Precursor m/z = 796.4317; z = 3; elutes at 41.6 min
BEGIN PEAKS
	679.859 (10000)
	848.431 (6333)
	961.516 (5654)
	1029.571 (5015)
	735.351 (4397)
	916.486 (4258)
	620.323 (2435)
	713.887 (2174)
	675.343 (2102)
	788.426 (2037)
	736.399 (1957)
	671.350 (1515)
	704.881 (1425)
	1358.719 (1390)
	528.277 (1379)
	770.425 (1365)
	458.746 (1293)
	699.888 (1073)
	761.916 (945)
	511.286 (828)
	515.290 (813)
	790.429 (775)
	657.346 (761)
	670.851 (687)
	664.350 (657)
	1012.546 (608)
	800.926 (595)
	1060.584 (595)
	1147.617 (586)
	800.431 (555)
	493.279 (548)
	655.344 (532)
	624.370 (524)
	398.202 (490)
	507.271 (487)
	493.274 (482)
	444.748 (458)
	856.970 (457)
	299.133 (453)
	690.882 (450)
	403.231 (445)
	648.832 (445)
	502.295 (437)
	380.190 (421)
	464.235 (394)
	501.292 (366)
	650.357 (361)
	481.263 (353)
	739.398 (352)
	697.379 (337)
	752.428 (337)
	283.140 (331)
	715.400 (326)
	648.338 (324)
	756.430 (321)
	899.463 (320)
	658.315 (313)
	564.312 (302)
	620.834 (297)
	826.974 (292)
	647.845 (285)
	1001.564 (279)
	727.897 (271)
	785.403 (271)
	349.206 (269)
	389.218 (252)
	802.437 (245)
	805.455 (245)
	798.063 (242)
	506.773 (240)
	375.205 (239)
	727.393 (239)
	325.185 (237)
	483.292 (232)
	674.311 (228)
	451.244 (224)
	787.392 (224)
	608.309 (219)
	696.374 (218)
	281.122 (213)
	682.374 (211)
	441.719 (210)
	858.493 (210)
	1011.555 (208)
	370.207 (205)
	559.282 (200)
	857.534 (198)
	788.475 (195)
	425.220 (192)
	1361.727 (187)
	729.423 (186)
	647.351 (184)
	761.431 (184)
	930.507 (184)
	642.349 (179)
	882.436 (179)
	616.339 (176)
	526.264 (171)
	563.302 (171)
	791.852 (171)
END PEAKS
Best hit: GDKNLFLQIPNSVIIDGVDTTK
Chance of being right: 0.99
Other contenders: none found
Theoretical neutral mass: 2386.2744 Da | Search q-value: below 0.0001 | Observed mass: 2386.273 Da | Residues whose order the peaks leave open: G1-L5, P10-N11, T20-K22
Fragment annotation: internal PNS-18 at 281.122, b3-18 at 283.140, internal PNS at 299.133, internal IPN at 325.185, y3 at 349.206, internal FLQ at 389.218, internal PNSV at 398.202, b8^2 at 458.746, y4 at 464.235, y9^2 at 481.263, b9-17^2 at 506.773, internal PNSVI at 511.286, b9^2 at 515.290, b5 at 528.277, y5 at 563.302, y6 at 620.323, b11^2 at 620.834, internal PNSVII at 624.370, a6 at 647.351, b12-18^2 at 655.344, b6-17 at 658.315, b12^2 at 664.350, y13-18^2 at 670.851, y13-17^2 at 671.350, b6 at 675.343, y13^2 at 679.859, b13-18^2 at 704.881, b13^2 at 713.887, y14-18^2 at 727.393, y14-18^2 isotope at 727.897, y7 at 735.351, y14^2 at 736.399, b14-18^2 at 761.431, b14-17^2 at 761.916, b14^2 at 770.425, b7 at 788.426, p-18^3 at 790.429, y15^2 at 800.431, y15^2 isotope at 800.926, b15^2 at 826.974, y8 at 848.431, y16^2 at 856.970, b8-17 at 899.463, b8 at 916.486, y17^2 at 930.507, y9 at 961.516, b9-18 at 1011.555, b9-17 at 1012.546, b9 at 1029.571, y10 at 1060.584, y11 at 1147.617, y13 at 1358.719

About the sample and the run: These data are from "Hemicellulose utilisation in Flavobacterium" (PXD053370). Sample origin: Flavobacterium sp. F52. Experimental condition: strain: DSM2064 (UW101); material: whole cells; medium: minimal A medium with xyloglucan. Proteolytic enzyme: trypsin. Note that the instrument was Orbitrap Fusion.